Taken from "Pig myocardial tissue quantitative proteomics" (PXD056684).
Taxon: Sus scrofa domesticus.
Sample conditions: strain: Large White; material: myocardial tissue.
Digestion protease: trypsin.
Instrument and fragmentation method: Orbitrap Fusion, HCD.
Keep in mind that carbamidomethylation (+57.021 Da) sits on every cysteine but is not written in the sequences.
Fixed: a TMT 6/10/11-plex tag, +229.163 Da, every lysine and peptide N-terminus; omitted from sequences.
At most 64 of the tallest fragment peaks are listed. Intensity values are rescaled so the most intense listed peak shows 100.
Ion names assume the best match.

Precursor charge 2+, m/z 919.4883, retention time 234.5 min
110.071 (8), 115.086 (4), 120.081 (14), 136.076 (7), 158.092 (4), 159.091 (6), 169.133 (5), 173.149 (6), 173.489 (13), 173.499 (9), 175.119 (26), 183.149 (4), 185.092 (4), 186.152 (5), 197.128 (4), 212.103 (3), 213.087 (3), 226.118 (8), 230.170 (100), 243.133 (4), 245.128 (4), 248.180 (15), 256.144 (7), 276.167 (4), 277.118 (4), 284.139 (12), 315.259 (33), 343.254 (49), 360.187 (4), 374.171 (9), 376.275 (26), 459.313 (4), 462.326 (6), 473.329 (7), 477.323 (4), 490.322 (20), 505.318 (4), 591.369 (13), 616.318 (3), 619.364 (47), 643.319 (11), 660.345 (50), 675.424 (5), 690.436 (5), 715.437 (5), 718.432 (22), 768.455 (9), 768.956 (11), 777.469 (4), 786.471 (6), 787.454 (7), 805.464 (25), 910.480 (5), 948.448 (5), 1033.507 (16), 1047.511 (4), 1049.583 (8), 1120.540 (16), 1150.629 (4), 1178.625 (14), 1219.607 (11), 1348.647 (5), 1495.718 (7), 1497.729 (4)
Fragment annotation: 175.119 (y1 +R) | 276.167 (y2 +T) | 660.345 (y5 +PWT) | 1033.507 (y8 +PFE) | 1120.540 (y9 +S) | 1219.607 (y10 +V) | 1348.647 (y11 +E) | 1495.718 (y12 +F) | 343.254 (b1 +L) | 490.322 (b2 +F) | 619.364 (b3 +E) | 718.432 (b4 +V) | 805.464 (b5 +S) | 1049.583 (b7 +PF) | 1178.625 (b8 +E) | 158.092 (y1-NH3) | 360.187 (y3-NH3) | 643.319 (y5-NH3) | 787.454 (b5-H2O) | 315.259 (a1) | 462.326 (a2) | 591.369 (a3) | 690.436 (a4) | 777.469 (a5) | 1150.629 (a8) | 910.480 (precursor-H2O²⁺) | 185.092 (int(SP)) | 245.128 (int(PF)) | 256.144 (int(PW-CO)) | 277.118 (int(FE)) | 284.139 (int(PW)) | 374.171 (int(PFE)) | 120.081 (Imm-F) | 159.091 (Imm-W) | 230.170 (tag ion)
Putative peptide: LFEVSPFEPWTTR (prob. 99%)
Formula: C85[13C]4H129N18[15N]O23 | Precursor error: +0.4 ppm | Intensity explained: 75% | Cleavages seen: 9 of 12 | Measured neutral mass: 1836.962 Da | Order taken from the database: P6-F7, P9-T11